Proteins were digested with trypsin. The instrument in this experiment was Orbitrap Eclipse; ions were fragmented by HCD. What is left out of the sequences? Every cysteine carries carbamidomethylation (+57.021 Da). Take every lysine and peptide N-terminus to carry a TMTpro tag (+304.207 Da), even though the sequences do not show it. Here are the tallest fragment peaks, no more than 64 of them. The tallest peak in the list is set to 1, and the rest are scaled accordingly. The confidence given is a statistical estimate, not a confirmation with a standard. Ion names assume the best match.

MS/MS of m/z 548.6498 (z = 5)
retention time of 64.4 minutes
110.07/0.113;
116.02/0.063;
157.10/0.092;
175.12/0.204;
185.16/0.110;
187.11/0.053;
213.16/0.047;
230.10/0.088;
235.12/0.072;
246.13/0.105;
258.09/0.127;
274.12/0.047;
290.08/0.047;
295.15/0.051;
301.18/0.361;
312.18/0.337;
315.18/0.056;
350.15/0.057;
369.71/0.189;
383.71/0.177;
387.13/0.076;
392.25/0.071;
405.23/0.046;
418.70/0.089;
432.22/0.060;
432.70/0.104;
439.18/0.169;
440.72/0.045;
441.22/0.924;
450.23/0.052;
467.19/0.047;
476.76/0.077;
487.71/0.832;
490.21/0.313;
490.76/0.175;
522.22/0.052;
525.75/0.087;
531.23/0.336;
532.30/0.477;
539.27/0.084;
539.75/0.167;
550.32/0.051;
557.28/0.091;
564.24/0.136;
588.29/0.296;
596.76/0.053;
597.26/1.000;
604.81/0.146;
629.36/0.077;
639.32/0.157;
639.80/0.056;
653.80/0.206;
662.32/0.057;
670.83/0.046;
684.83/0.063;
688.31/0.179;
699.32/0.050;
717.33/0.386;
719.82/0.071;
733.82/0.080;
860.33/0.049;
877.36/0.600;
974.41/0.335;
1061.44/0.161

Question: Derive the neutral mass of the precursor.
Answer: Take the m/z, subtract 1.00728, multiply what remains by 5, and you get 2738.213 Da.

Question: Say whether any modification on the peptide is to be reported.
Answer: Yes. Mods: phosphorylation on S3.

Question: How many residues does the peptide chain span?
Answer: 20 residues long.

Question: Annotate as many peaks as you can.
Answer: 175.12 -> y1; 312.18 -> y2; 441.22 -> y3; 588.29 -> y4; 717.33 -> y5; 877.36 -> y6; 439.18 -> y6++; 974.41 -> y7; 487.71 -> y7++; 1061.44 -> y8; 531.23 -> y8++; 392.25 -> b1; 432.70 -> b5++; 490.21 -> b6++; 539.75 -> b7++; 597.26 -> b8++; 653.80 -> b9++; 733.82 -> b10++; 295.15 -> y2-NH3; 699.32 -> y5-H2O; 860.33 -> y6-NH3; 522.22 -> y8-H2O++; 532.30 -> b3-H3PO4; 629.36 -> b4-H3PO4; 383.71 -> b5-H3PO4++; 490.76 -> b7-H3PO4++; 604.81 -> b9-H3PO4++; 684.83 -> b10-H3PO4++; 185.16 -> internal-LV-CO; 187.11 -> internal-VS; 213.16 -> internal-LV; 230.10 -> internal-PC-CO; 235.12 -> internal-PH; 246.13 -> internal-LC-CO; 258.09 -> internal-PC; 274.12 -> internal-LC; 290.08 -> internal-CE; 350.15 -> internal-PHD; 387.13 -> internal-PCE; 467.19 -> internal-HDVD; 564.24 -> internal-PHDVD; 110.07 -> imm. H

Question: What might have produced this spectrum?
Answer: SAS(ph)PHDVDLCLVSPCEFEHR
How sure: confident

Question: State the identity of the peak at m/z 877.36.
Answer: At m/z 877.36 the ion is y6, which denotes the last 6 residues (CEFEHR), charge 1+.